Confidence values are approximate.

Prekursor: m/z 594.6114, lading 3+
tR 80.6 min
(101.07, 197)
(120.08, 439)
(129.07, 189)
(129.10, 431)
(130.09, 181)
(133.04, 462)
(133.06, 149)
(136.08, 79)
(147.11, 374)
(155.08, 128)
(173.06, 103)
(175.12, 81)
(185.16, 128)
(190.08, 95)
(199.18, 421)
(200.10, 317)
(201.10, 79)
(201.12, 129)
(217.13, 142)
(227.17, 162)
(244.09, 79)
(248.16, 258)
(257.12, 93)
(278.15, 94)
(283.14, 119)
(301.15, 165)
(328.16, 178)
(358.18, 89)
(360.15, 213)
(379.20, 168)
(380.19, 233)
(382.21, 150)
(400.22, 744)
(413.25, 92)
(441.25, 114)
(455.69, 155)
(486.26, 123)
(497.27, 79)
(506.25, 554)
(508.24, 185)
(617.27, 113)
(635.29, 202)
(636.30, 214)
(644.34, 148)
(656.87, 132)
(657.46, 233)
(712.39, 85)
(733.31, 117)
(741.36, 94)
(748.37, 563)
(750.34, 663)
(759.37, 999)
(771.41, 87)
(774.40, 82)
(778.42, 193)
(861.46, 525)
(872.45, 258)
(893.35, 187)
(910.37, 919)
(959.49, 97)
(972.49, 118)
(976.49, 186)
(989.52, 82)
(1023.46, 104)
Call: N[Deamidated]GKVPFDIC[Carbamidomethyl]NQEMTK (0.98)
Modified residues: deamidation on N1 and carbamidomethylation on C9; Matched intensity: 56%
Ions assigned:
immonium Q	101.07
immonium F	120.08
y1-18	129.10
y1-17	130.09
immonium C(cam)	133.04
y1	147.11
b2	173.06
y2	248.16
b3-18	283.14
b3	301.15
int. PFD	360.15
y3	379.20
b7^2	380.19
b4-18	382.21
b4	400.22
y7^2	455.69
b5	497.27
y4	508.24
y5	636.30
b6	644.34
y6	750.34
b7	759.37
b8	872.45
y7-17	893.35
y7	910.37
y8	1023.46

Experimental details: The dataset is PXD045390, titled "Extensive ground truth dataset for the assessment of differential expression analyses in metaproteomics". Proteolysis: trypsin. Fragmentation: HCD; instrument: Orbitrap Exploris 480.